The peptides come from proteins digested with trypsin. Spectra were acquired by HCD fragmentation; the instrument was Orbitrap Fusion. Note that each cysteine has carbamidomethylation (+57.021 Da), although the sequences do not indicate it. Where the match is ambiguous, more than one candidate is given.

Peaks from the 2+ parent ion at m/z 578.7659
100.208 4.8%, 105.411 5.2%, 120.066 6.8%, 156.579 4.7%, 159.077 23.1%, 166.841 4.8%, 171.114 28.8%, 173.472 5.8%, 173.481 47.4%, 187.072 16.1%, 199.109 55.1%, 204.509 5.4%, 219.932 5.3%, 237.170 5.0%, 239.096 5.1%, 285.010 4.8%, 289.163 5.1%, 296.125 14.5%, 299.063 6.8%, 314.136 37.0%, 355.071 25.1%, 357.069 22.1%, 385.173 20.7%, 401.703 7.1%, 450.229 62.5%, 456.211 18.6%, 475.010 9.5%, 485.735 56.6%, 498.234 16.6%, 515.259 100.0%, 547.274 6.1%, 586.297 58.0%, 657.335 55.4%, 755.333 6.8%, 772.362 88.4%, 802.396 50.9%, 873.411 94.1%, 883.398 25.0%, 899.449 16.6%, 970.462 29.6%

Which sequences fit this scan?
DAPTDAAPERN
Assignment confidence: 99%

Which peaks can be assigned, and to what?
515.26 y4, 873.41 y8, 772.36 y7, 586.30 y5, 485.74 y9 2+, 657.34 y6, 199.11 PT internal, 314.14 PTD internal, 970.46 y9, 171.11 PT-CO internal, 159.08 a2, 385.17 b4, 456.21 PTDAA internal, 498.23 y4-NH3, 187.07 b2, 296.13 PTD-H2O internal, 755.33 y7-NH3, 289.16 y2

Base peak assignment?
The ion observed at m/z 515.259 is y4. It represents the last 4 residues (PERN), charge 1+.

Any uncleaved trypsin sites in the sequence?
1, C-terminal to R10.

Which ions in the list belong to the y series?
y2, y4, y5, y6, y7, y8 and y9.